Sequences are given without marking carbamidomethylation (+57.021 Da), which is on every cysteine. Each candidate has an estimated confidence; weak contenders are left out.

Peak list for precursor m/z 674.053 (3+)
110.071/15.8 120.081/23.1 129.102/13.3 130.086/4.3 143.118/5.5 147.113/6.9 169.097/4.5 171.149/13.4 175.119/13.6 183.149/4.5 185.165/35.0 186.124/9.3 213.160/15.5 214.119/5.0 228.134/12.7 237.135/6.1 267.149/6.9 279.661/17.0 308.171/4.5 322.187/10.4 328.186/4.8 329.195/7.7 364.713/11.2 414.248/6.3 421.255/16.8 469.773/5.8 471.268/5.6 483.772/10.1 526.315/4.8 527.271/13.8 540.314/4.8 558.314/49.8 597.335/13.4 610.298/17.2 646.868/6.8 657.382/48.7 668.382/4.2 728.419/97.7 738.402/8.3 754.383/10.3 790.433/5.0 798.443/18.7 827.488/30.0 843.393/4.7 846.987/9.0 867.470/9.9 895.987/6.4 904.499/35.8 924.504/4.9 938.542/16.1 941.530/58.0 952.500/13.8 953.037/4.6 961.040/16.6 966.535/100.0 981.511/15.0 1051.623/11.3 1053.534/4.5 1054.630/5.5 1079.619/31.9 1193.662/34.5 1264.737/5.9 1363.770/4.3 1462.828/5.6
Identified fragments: y(1) = 175.12; y(2) = 322.19; y(3) = 421.26; y(4) = 558.31; y(4)^2+ = 279.66; y(5) = 657.38; y(5)^2+ = 329.20; y(6) = 728.42; y(6)^2+ = 364.71; y(7) = 827.49; y(7)^2+ = 414.25; y(8) = 941.53; y(8)^2+ = 471.27; y(16)^2+ = 846.99; y(17)^2+ = 904.50; y(18)^2+ = 961.04; b(2) = 213.16; b(3) = 328.19; b(8) = 798.44; b(10) = 966.54; b(10)^2+ = 483.77; b(11) = 1079.62; b(11)^2+ = 540.31; b(12) = 1193.66; b(12)^2+ = 597.34; b(13)^2+ = 646.87; b(14) = 1363.77; b(15) = 1462.83; y(8)-NH3 = 924.50; y(17)-NH3^2+ = 895.99; a(2) = 185.17; a(10) = 938.54; a(11) = 1051.62; precursor-NH3^3+ = 668.38; int PA = 169.10; int NV-CO = 186.12; int NV = 214.12; int IN = 228.13; int VH = 237.14; int AVH = 308.17; imm H = 110.07; imm F = 120.08
Top hit: VLDAVRGSPAINVAVHVFR
Estimated probability: 0.99
Also possible: -
Formula: C91H150N28O24 | Monoisotopic mass: 2019.1378 Da | Share of listed intensity explained: 82% | Cleavages seen: 13 of 18 | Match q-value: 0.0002 | Precursor neutral mass: 2019.137 Da | Residues whose order the peaks leave open: A4-S8, P9-A10

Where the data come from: Taxonomy: Homo sapiens. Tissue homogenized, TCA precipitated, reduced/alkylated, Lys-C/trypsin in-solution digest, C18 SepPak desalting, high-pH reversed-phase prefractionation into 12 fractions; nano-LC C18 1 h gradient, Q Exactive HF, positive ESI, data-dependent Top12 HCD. Experimental condition: material: right atrium biopsy; clinical group: mitral valve regurgitation; fraction: 6. For digestion, trypsin was used. Fragmentation technique: HCD.